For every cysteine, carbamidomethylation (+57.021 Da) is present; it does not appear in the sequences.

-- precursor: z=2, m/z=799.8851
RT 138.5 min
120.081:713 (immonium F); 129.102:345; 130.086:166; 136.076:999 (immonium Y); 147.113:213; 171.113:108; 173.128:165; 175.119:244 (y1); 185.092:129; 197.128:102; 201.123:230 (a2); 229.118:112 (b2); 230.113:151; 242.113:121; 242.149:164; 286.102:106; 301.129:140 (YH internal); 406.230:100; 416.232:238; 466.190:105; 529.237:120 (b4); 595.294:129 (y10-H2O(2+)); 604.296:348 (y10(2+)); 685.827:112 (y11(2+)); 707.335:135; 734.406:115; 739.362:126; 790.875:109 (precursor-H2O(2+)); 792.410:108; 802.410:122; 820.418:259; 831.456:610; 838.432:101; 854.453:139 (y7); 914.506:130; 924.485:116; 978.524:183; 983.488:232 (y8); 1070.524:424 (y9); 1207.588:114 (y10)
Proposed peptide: N[Deamidated]LYHSEAFSINFR
Est. probability: 0.95
Elemental formula: C73H103N19O22; Explained intensity: 50%; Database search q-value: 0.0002; Species: Bos taurus; Neutral mass: 1597.756 Da

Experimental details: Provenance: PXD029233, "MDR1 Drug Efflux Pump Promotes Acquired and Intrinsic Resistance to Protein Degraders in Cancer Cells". The sample was sourced from Homo sapiens. Experimental condition: strain: SUM159; material: cancer cells; resistance: MZ1-resistant; extract: total proteome. Proteins were proteolysed with trypsin. Fragmentation = HCD.